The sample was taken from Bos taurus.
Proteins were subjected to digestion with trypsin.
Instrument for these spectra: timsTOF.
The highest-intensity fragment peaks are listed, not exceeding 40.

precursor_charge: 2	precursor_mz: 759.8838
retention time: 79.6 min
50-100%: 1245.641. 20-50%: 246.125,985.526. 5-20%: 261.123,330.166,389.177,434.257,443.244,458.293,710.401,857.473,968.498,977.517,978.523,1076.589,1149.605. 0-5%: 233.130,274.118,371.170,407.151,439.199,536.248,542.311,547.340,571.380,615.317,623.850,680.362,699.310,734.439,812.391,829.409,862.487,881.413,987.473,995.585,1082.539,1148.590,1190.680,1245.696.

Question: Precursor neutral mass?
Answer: Take the m/z, subtract 1.00728, multiply what remains by 2, and you get 1517.753 Da.

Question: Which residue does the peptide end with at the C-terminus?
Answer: Lysine [K].

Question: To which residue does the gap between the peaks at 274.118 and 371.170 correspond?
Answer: Gap: 97.052 | Match: proline (P) | Residue mass: 97.053

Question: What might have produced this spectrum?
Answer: C(+57.02)LPYQFYLSSLK
Estimated confidence: confident, 99%
Other possibilities: none close

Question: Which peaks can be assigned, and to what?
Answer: 246.13 [a2] | 261.12 [internal PY] | 274.12 [b2] | 371.17 [b3] | 389.18 [internal PYQ] | 434.26 [y4] | 536.25 [internal PYQF] | 547.34 [y5] | 699.31 [internal PYQFY] | 710.40 [y6] | 812.39 [internal PYQFYL] | 857.47 [y7] | 968.50 [y8-NH3] | 985.53 [y8] | 1148.59 [y9] | 1245.64 [y10]
Probable second peptide in the scan: SELLVDQYLPLTK, charge 2, m/z 759.92; its peaks: 443.24 [b4] | 458.29 [y4] | 542.31 [b5] | 571.38 [y5] | 734.44 [y6] | 977.52 [y8] | 1076.59 [y9]